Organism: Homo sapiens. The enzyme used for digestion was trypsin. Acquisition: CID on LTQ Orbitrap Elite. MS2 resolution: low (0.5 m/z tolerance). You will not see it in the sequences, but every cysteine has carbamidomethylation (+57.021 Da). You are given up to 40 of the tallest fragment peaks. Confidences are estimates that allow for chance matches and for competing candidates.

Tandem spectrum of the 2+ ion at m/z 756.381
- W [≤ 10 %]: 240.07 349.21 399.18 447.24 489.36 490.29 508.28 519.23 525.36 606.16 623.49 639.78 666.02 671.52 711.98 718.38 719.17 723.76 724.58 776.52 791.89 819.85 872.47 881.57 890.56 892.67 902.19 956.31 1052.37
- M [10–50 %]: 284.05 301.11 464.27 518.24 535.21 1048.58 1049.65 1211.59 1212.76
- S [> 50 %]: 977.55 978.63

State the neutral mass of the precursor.
1510.747 Da, which is the difference m/z − 1.00728 multiplied by 2.

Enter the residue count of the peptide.
Peptide length = 13 residues.

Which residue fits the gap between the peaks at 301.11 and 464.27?
Gap 163.16: tyrosine (Y), residue mass 163.06.

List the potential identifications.
WNYAPSGIDIFTK
Probability: 99%

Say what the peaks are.
284.05,b2-NH3
301.11,b2
447.24,b3-NH3
464.27,b3
489.36,y9^2
508.28,y4
518.24,b4-NH3
519.23,b4-NH3 iso1
535.21,b4
623.49,y5
718.38,y6-H2O
872.47,b8-NH3
977.55,y9
978.63,y9 iso1
1048.58,y10
1049.65,y10 iso1
1211.59,y11
1212.76,y11 iso1

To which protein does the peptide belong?
Ceruloplasmin (CP, P00450), residues 383 to 395.

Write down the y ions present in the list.
y4, y5, y9, y10 and y11.

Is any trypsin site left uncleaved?
No missed sites.